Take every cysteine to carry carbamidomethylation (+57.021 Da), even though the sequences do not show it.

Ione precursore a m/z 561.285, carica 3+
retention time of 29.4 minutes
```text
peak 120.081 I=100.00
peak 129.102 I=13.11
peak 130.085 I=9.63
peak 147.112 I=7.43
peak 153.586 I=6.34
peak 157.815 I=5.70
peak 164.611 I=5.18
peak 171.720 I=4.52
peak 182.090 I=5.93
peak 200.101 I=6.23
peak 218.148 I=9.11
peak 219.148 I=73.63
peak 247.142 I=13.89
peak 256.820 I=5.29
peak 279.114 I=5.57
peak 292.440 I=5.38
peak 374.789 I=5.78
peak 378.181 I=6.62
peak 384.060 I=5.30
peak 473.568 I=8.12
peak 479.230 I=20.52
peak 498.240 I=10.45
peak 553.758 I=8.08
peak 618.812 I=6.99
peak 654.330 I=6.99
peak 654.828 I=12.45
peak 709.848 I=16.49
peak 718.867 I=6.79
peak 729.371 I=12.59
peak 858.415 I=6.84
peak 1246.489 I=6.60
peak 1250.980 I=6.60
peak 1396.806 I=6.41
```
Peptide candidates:
1. FVQALQHEHLTCAK - 99%
Modifications: only the fixed ones
Chemical formula: C74H116N22O21S
Monoisotopic mass: 1680.8406 Da
Explained intensity: 76%
Backbone bonds with an ion: 10 of 13
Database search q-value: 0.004
Taxon: Nitrospira moscoviensis
Neutral mass: 1680.833 Da
Order taken from the database: F1-V2, L5-Q6, H9-L10
Peaks accounted for: 120.081 [immonium F]; 129.102 [y(1)-18]; 130.085 [y(1)-17]; 147.112 [y(1)]; 200.101 [QA internal]; 218.148 [y(2)]; 219.148 [a(2)]; 247.142 [b(2)]; 378.181 [y(3)]; 479.230 [y(4)]; 498.240 [y(8)^2+]; 553.758 [y(9)-17^2+]; 618.812 [y(10)^2+]; 654.330 [y(11)^2+]; 709.848 [y(12)-17^2+]; 729.371 [y(6)]; 858.415 [y(7)]

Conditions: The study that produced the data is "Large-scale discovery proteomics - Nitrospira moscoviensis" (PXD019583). organism=Nitrospira moscoviensis. Sample conditions: run type: fraction series; strain: M-1; genome: NZ_CP011801.1; material: cells; medium: NOB mineral salts medium with nitrite; setting: membrane bioreactor, steady state; extract: soluble protein fraction, high pH reversed-phase fractionated; fraction: high pH fraction 6. Digested with trypsin. Note that the instrument was Q Exactive.